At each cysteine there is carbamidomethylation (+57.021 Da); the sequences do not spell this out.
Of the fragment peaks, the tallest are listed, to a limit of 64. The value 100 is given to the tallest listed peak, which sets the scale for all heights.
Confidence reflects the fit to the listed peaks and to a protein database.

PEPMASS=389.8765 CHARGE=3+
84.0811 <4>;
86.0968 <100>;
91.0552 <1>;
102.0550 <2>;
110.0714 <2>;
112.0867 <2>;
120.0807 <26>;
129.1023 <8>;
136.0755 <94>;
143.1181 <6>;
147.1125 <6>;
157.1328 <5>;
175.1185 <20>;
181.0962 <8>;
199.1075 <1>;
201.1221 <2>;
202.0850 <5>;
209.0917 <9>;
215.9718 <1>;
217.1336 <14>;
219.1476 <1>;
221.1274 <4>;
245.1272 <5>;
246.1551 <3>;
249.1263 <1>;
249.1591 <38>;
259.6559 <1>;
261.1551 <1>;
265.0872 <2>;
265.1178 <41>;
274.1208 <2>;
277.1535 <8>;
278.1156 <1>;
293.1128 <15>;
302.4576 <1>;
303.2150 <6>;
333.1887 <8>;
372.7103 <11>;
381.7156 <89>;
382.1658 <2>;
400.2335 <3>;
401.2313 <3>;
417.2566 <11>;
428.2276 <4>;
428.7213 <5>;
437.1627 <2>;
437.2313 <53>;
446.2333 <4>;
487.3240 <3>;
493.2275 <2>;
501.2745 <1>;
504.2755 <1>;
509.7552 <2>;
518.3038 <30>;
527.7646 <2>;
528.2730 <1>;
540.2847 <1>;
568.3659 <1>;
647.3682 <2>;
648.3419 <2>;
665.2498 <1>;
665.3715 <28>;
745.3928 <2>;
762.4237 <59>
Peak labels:
y(1): 175.1185
y(2): 303.2150
y(3): 417.2566
y(4): 518.3038
y(4)++: 259.6559
y(5): 665.3715
y(5)++: 333.1887
y(6): 762.4237
y(6)++: 381.7156
y(7)++: 446.2333
y(8)++: 527.7646
b(2): 277.1535
y(3)-NH3: 400.2335
y(4)-NH3: 501.2745
y(5)-H2O: 647.3682
y(5)-NH3: 648.3419
y(6)-NH3: 745.3928
y(6)-H2O++: 372.7103
y(7)-H2O++: 437.2313
a(2): 249.1591
int PF-CO: 217.1336
int PF: 245.1272
int YE-CO: 265.1178
int YE: 293.1128
K-NH3 immonium: 84.0811
L/I immonium: 86.0968
E immonium: 102.0550
R-NH3 immonium: 112.0867
F immonium: 120.0807
Y immonium: 136.0755
Leading candidate: LYEPFTNKR
Probability correct: 99%
Modified residues: none | Elemental formula: C54H82N14O15 | Calculated mass: 1166.6084 Da | Explained intensity: 87% | Cleavages seen: 8 of 8 | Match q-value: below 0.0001

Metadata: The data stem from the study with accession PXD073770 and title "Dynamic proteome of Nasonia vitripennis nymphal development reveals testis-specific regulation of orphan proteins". Sample organism: Nasonia vitripennis. The protease used was trypsin. Analysis was carried out on Q Exactive HF.